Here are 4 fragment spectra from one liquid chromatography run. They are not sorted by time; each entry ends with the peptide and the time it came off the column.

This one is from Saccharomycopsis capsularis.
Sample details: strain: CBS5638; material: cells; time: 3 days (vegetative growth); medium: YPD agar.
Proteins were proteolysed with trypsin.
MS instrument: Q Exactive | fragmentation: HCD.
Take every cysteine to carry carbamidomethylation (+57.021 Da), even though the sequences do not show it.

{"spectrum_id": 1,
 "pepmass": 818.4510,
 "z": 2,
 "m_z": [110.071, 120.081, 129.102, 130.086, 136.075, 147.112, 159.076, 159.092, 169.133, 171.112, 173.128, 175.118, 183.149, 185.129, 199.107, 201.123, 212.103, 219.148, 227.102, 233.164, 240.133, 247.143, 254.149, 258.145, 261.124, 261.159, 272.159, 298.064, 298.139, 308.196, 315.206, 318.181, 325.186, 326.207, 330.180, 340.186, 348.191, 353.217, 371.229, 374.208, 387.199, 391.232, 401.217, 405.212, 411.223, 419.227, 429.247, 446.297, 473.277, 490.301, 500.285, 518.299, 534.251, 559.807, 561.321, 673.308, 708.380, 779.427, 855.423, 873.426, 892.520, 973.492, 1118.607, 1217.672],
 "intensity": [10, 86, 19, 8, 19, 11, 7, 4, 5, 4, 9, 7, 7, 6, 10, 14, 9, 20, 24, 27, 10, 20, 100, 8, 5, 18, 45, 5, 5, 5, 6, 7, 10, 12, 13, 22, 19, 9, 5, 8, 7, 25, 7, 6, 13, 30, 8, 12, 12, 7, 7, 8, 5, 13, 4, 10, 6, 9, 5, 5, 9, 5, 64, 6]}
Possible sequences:
1. ASLFVPELAFDSLVK	0.99
Fragment matches:
120.081 immonium F
129.102 y(1)-H2O
130.086 y(1)-NH3
147.112 y(1)
159.076 b(2)
173.128 SL-CO internal
185.129 LA internal
199.107 PE-CO internal
201.123 SL internal
219.148 FV-CO internal
227.102 PE internal
233.164 LF-CO internal
247.143 FV internal
254.149 b(3)-H2O
261.159 LF internal
272.159 b(3)
330.180 SLF-H2O internal
340.186 PEL internal
348.191 SLF internal
391.232 a(4)
401.217 b(4)-H2O
411.223 PELA internal
419.227 b(4)
446.297 y(4)
490.301 a(5)
500.285 b(5)-H2O
518.299 b(5)
559.807 y(10)^2
561.321 y(5)
779.427 y(7)
892.520 y(8)
1118.607 y(10)
1217.672 y(11)
Retention time: 158.9 min

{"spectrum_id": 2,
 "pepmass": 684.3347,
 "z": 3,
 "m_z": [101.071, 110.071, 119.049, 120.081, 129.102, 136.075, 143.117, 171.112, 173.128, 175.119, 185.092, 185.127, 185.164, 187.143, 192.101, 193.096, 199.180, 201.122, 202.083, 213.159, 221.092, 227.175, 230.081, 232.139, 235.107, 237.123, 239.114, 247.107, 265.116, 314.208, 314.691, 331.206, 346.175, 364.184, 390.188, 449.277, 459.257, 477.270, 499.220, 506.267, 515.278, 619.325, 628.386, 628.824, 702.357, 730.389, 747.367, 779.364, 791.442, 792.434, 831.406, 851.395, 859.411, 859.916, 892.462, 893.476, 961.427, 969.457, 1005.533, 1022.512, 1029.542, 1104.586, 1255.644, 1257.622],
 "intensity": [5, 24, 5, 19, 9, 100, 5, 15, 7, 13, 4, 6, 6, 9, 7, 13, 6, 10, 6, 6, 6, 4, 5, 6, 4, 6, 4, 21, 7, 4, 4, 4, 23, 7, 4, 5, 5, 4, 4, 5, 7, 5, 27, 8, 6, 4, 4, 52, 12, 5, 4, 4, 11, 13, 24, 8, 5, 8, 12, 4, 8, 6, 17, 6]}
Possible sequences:
1. IGYGGSNFPEHTYPSIVGR	0.99
Fragment matches:
110.071 immonium H
120.081 immonium F
136.075 immonium Y
143.117 a(2)
171.112 b(2)
173.128 SI-CO internal
175.119 y(1)
185.092 PS internal
185.164 IV-CO internal
193.096 GY-CO internal
201.122 SI internal
202.083 SN internal
213.159 IV internal
221.092 GY internal
232.139 y(2)
237.123 TY-CO internal
239.114 HT internal
247.107 TY-H2O internal
265.116 TY internal
314.691 y(6)^2
331.206 y(3)
506.267 y(9)-H2O^2
515.278 y(9)^2
619.325 y(11)-H2O^2
628.386 y(6)
791.442 y(7)
859.411 y(16)^2
859.916 y(16)^2 iso1
969.457 y(18)^2
1029.542 y(9)
1255.644 y(11)
Retention time: 86.7 min

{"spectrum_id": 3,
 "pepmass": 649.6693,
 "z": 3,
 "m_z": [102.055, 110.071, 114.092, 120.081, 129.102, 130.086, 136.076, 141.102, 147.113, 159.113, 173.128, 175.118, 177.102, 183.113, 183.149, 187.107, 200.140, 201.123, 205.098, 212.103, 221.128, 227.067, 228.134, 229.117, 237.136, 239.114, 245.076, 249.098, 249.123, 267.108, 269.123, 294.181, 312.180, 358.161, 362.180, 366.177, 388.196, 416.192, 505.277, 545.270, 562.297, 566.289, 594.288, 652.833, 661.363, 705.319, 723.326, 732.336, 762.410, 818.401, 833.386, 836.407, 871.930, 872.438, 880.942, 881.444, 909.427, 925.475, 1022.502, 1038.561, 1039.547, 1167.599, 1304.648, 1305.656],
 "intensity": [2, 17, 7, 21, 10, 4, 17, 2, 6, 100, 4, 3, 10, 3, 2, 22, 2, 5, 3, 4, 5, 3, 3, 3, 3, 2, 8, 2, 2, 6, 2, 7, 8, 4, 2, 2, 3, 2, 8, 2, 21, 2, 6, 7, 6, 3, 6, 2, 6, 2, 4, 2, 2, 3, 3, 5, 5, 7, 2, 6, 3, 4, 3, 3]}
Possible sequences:
1. SVEDLVHEIYTVGPNFK	0.99
Fragment matches:
102.055 immonium E
110.071 immonium H
120.081 immonium F
129.102 y(1)-H2O
130.086 y(1)-NH3
136.076 immonium Y
147.113 y(1)
159.113 a(2)
173.128 TV-CO internal
183.113 TV-H2O internal
187.107 b(2)
201.123 TV internal
212.103 PN internal
227.067 ED-H2O internal
229.117 VE internal
237.136 VH internal
239.114 HE-CO internal
245.076 ED internal
249.098 HE-H2O internal
267.108 HE internal
269.123 GPN internal
294.181 y(2)
358.161 EDL internal
366.177 VHE internal
416.192 GPNF internal
505.277 y(4)
545.270 y(5)-NH3
562.297 y(5)
652.833 y(11)^2
661.363 y(6)
762.410 y(7)
818.401 b(15)-H2O^2
871.930 y(15)-H2O^2
872.438 y(15)-NH3^2
880.942 y(15)^2
881.444 y(15)^2 iso1
909.427 b(8)
925.475 y(8)
1022.502 b(9)
1038.561 y(9)
1167.599 y(10)
1304.648 y(11)
1305.656 y(11) iso1
Retention time: 146.6 min

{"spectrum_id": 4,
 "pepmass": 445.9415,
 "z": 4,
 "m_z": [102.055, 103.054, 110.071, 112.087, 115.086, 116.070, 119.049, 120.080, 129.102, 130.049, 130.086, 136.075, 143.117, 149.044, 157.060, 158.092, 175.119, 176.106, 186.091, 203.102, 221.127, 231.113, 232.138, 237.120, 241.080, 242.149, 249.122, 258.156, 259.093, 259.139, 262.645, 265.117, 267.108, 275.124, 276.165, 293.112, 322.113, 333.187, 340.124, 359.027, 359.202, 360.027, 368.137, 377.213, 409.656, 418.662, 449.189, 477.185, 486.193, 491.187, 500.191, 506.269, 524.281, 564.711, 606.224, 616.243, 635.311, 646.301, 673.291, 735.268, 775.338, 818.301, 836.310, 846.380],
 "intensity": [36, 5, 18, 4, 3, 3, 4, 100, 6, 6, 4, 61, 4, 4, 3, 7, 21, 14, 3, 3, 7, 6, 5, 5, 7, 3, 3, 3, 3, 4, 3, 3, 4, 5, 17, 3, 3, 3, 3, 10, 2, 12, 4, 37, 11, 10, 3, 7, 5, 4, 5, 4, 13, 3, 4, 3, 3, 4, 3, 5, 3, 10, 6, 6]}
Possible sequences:
1. SDHHEETYEEFTTR	0.99
Fragment matches:
102.055 immonium E
110.071 immonium H
112.087 immonium R-NH3
120.080 immonium F
136.075 immonium Y
158.092 y(1)-NH3
175.119 y(1)
203.102 TT internal
221.127 FT-CO internal
231.113 FT-H2O internal
241.080 EE-H2O internal
249.122 FT internal
258.156 y(2)-H2O
259.093 EE internal
259.139 y(2)-NH3
262.645 y(4)^2
265.117 TY internal
267.108 HE internal
275.124 HH internal
276.165 y(2)
293.112 YE internal
322.113 b(3)-H2O
340.124 b(3)
359.202 y(3)-H2O
368.137 b(6)^2
377.213 y(3)
409.656 b(7)-H2O^2
418.662 b(7)^2
449.189 a(4)
477.185 b(4)
491.187 b(8)-H2O^2
500.191 b(8)^2
506.269 y(4)-H2O
524.281 y(4)
564.711 b(9)^2
606.224 b(5)
635.311 y(5)-H2O
735.268 b(6)
818.301 b(7)-H2O
836.310 b(7)
Retention time: 43.7 min